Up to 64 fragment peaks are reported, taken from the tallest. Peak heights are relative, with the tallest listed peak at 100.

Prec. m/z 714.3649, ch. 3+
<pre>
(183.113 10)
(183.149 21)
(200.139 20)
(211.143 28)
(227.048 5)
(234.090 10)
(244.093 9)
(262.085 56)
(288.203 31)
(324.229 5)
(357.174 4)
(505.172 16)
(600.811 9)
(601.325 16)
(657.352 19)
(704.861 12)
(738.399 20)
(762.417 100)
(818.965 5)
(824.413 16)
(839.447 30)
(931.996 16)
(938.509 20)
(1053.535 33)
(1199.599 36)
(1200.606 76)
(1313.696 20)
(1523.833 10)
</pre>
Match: TC[Carbamidomethyl]QDLPIIFDVTHALQNR
Estimated probability: 99%
Modifications: carbamidomethylation on C2; Chemical formula: C93H149N27O29S; Mass error: -0.3 ppm; Share of listed intensity explained: 78%; Organism: Pseudomonas putida; Neutral mass: 2140.073 Da; Residues the ladder does not order: T1-C2, Q3-D4, P6-I7, H13-R18
Ion assignments:
762.417 → y13++
1200.606 → y10
262.085 → b2
1053.535 → y9
839.447 → y7
211.143 → int(LP)
183.149 → int(LP-CO)
1313.696 → y11
738.399 → y6
938.509 → y8
657.352 → y11++
505.172 → b4
931.996 → y16-NH3++
234.090 → a2
1523.833 → y13
600.811 → y10++
244.093 → int(QD)
324.229 → int(LPI)
818.965 → y14++
357.174 → int(QDL)

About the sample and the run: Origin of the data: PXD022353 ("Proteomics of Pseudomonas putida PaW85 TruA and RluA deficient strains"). The sample analysed here came from Pseudomonas putida KT2440. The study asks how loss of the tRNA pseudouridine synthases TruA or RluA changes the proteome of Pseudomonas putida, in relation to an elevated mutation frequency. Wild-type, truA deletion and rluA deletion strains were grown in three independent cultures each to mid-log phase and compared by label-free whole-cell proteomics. The sample: strain: PaW85 (KT2440 isogenic); material: whole cells; genotype: wild type; medium: M9 glucose + casamino acids; time: mid-log phase. Digest: trypsin. The instrument was LTQ Orbitrap XL.